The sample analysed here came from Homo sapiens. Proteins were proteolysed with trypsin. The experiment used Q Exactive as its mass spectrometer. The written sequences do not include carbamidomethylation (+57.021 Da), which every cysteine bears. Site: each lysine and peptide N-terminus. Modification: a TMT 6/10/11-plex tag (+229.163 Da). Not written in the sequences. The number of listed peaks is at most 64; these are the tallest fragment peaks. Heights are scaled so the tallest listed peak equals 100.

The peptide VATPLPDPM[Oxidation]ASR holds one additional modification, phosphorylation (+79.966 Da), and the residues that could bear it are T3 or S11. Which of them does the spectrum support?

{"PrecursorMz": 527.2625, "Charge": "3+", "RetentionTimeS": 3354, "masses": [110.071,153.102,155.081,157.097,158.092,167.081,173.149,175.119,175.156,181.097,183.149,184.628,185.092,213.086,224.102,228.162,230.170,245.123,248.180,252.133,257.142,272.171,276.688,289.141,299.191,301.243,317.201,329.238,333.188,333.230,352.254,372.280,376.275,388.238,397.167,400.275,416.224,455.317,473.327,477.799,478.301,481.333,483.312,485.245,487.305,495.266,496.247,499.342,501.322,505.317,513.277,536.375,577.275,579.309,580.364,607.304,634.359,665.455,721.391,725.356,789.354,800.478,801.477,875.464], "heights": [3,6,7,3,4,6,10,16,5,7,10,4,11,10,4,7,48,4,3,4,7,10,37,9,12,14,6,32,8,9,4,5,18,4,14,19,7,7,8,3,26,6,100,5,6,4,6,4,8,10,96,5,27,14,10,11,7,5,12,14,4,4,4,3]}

The evidence from y_5^2+ at 289.141, y_3 at 333.188 and y_5 at 577.275 fits T3 and not S11. The peptide is VAT[Phospho]PLPDPM[Oxidation]ASR; the site is T3.

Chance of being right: 0.99
Annotated peaks: 483.312 b_3-98 | 513.277 y_5-64 | 230.170 intact tag | 329.238 b_1 | 577.275 y_5 | 400.275 b_2 | 175.119 y_1 | 725.356 y_7-64 | 301.243 a_1 | 580.364 b_4-98 | 289.141 y_5^2+ | 333.188 y_3 | 257.142 y_5-64^2+ | 416.224 y_4-64 | 372.280 a_2 | 158.092 y_1-17 | 789.354 y_7 | 245.123 y_2-17